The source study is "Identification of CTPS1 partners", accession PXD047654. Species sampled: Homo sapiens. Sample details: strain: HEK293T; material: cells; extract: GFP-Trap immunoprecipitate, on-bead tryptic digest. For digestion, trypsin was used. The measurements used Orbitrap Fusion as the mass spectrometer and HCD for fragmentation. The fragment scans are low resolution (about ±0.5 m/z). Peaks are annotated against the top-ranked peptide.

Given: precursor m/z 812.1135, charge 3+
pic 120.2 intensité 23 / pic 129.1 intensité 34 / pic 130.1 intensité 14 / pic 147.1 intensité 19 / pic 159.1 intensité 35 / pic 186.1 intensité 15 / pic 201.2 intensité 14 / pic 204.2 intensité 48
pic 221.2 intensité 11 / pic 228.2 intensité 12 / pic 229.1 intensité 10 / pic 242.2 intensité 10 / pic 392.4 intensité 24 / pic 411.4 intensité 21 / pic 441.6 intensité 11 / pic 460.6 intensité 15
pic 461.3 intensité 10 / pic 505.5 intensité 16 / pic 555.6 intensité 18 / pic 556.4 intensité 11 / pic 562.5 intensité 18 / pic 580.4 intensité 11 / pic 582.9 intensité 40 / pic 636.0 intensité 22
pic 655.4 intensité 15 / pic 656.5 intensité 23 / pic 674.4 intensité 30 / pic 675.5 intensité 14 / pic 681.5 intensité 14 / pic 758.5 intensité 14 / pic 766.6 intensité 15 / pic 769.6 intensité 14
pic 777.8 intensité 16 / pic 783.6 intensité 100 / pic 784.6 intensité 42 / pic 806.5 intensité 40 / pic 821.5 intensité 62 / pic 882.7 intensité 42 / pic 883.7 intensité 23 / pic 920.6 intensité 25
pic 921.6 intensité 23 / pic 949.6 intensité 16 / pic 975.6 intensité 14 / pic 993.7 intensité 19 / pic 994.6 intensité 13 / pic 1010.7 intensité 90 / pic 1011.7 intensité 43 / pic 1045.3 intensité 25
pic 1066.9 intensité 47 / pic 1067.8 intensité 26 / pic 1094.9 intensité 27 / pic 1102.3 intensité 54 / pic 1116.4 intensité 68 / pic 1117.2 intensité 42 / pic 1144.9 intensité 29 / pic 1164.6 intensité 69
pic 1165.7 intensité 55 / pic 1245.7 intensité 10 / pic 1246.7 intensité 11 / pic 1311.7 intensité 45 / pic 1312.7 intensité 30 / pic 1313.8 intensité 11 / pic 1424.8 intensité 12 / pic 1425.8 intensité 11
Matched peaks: y1+ +K at 147.1, y2+ +G at 204.2, y7+ at 783.6, y7++ at 392.4, y8+ +V at 882.7, y9+ +Q at 1010.7, y10++ +I at 562.5, b2+ +AR at 228.2, b6+ at 674.4, b7+ +F at 821.5, b7++ at 411.4, b8+ +V at 920.6, b10+ +ED at 1164.6, b10++ at 582.9, b11+ +F at 1311.7, b12+ +I at 1424.8, b18++ at 1066.9, b19++ +V at 1116.4, b20++ +G at 1144.9, y1-H2O+ at 129.1, y2-H2O+ at 186.1, y7-NH3+ at 766.6, y11++ or b16+++ at 636.0, b11++ or b6-H2O+ at 656.5, p-H2O+++ at 806.5, Imm-F at 120.2, b6+ M+1 at 675.5, y7+ M+1 at 784.6, y8+ M+1 at 883.7, y9+ M+1 at 1011.7, b10+ M+1 at 1165.7, b11+ M+1 at 1312.7, b12+ M+1 at 1425.8
Leading candidate: ARGFLEFVEDFIQVPRNLVGK (near certain)
Theoretical neutral mass: 2433.3169 Da
Precursor mass error: +0.7 ppm
Share of listed intensity explained: 68%
Backbone bonds with an ion: 12 of 20
From protein: RNA-binding protein FXR1 (FXR1, P51114)
Residues: 275-295
Species: Homo sapiens
Order not shown by the fragments: A1-R2, G3-E6, E9-D10, P15-L18